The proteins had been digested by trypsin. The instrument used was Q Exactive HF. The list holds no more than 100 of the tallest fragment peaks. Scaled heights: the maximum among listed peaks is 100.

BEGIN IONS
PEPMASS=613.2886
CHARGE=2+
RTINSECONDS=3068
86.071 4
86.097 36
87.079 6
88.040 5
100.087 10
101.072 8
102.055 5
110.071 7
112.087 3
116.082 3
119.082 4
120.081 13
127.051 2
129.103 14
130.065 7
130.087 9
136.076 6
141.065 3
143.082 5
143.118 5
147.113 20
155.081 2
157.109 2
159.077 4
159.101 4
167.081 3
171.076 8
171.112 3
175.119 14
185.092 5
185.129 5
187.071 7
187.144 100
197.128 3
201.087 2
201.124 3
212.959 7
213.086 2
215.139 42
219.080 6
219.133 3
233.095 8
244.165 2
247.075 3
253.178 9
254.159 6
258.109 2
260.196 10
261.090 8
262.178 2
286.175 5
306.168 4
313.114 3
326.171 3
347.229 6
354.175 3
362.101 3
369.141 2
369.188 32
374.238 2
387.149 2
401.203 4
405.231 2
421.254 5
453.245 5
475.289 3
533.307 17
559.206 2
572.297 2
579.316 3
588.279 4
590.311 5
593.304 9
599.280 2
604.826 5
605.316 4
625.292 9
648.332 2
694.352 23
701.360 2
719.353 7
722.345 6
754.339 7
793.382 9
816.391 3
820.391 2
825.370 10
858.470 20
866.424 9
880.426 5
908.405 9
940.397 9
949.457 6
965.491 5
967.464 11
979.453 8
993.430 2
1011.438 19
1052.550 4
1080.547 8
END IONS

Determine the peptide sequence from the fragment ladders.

The precursor appears at m/z 613.2886 with charge 2+; its neutral mass is 1224.563 Da.

We read the y series from the C-terminus, starting from water plus a proton (19.018):
y1 147.113: +128.095 = K
y2 260.196: +113.083 = L/I
y3 374.238: +114.042 = N
y4 475.289: +101.051 = T
y5 590.311: +115.022 = D
y6 719.353: +129.042 = E
y7 866.424: +147.071 = F
y8 965.491: +99.067 = V
Taking the last y ion from MH+ leaves 260.08 = a gap consistent with E + M

Combined: <260.08>VFEDTNLK. These steps give only the mass of each gap. Leu and Ile weigh the same, so both are written L.

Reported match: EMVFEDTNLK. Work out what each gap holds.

260.08: EM, 260.083 by calculation
Whole peptide: calculated 1224.570 Da, measured 1224.563.

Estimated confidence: probable, 90%
Peak annotations: y1 147.11; y2 260.20; y3 374.24; y4 475.29; y5 590.31; y6 719.35; y7 866.42; y8 965.49; b2 261.09; y1-H2O 129.10; y1-NH3 130.09; y5-H2O 572.30; a1 102.06; a2 233.10; immonium L/I 86.10; immonium D 88.04; immonium F 120.08
Another precursor seems to contribute: RPDPIDWSLK, 2+, precursor 613.83. Ions: b2 254.16; y3 347.23; b3 369.19; y4 533.31; y5 648.33; b6 694.35; y7 858.47; b7 880.43; b8 967.46; b9 1080.55